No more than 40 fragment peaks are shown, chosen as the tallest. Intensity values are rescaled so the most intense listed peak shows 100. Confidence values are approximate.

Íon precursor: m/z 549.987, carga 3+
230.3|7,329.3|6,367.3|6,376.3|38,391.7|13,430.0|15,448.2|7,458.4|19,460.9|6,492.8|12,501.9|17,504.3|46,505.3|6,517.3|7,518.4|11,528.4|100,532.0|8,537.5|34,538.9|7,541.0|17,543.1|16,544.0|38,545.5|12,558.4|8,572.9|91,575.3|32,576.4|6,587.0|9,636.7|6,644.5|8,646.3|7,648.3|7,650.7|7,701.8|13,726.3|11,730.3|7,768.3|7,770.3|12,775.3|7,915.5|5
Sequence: [TMT6plex]-EAIPQFSAAQK[TMT6plex]
Probability correct: 0.99
Alternative assignments: n/a
Modifications: a TMT 6/10/11-plex tag on the N-terminus and a TMT 6/10/11-plex tag on K11
Formula: C69[13C]8H124N16[15N]2O21
Backbone bonds with an ion: 8 of 10
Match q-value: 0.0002
Precursor neutral mass: 1646.939 Da
Order not shown by the fragments: E1-A2, P4-Q5
Peak annotations: {"y5²⁺": 367.3, "y1": 376.3, "b2": 430.0, "b6²⁺": 458.4, "b7-H2O²⁺": 492.8, "b7²⁺": 501.9, "y2": 504.3, "y2 iso1": 505.3, "b8-H2O²⁺": 528.4, "b8²⁺": 537.5, "b3": 543.1, "parent-H2O³⁺": 544.0, "b9²⁺": 572.9, "y3": 575.3, "y3 iso1": 576.4, "y4": 646.3, "b5": 768.3, "b6": 915.5}

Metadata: Sample: Mus musculus. Lysates acetone precipitated, reduced, alkylated, trypsin digested, TMT labelled and mixed, high pH reversed-phase fractionated into 24 concatenated fractions; nanoLC C18 on Orbitrap Fusion Lumos in SPS-MS3 mode. Peptides were produced with trypsin as the protease. Ion dissociation was performed by CID. Expect fragment mass errors of up to 0.5 m/z.